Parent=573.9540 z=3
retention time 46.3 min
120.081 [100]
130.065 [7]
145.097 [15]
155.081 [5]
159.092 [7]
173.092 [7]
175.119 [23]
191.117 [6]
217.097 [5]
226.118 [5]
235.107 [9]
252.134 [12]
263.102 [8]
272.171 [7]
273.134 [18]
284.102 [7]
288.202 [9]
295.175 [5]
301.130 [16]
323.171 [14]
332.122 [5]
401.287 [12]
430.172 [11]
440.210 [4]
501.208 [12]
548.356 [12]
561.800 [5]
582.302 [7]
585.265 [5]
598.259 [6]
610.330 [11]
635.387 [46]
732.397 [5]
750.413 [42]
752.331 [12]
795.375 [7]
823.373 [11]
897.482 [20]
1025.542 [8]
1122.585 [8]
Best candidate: NWEAPPGAFDSFLLR 0.99
Modifications: none
Chemical formula: C81H114N20O22
Theoretical neutral mass: 1718.8417 Da
Matched intensity: 88%
Bonds covered: 13 of 14
Measured neutral mass: 1718.840 Da
Fragment matches: 120.081 is imm F | 635.387 is y5 | 750.413 is y6 | 175.119 is y1 | 897.482 is y7 | 273.134 is a2 | 301.130 is b2 | 323.171 is int APPG | 401.287 is y3 | 548.356 is y4 | 752.331 is b7 | 501.208 is b4 | 252.134 is int PPG | 430.172 is b3 | 610.330 is y11^2 | 823.373 is b8 | 288.202 is y2 | 235.107 is int SF | 263.102 is int FD | 1025.542 is y9 | 1122.585 is y10 | 159.092 is imm W | 284.102 is b2-NH3 | 795.375 is a8 | 598.259 is b5 | 585.265 is int PPGAFD | 155.081 is int PG | 217.097 is int SF-H2O | 561.800 is y10^2 | 226.118 is int PGA | 732.397 is y6-H2O

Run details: The sample material stems from Homo sapiens. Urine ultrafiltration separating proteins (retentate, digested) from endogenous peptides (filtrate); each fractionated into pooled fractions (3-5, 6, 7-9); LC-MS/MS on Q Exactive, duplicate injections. Sample conditions: material: urine; clinical group: healthy; extract: protein fraction (ultrafiltration retentate, digested); fraction: fraction 3-5; method: LC-MS/MS, Q Exactive. The technique used to fragment the peptides was HCD.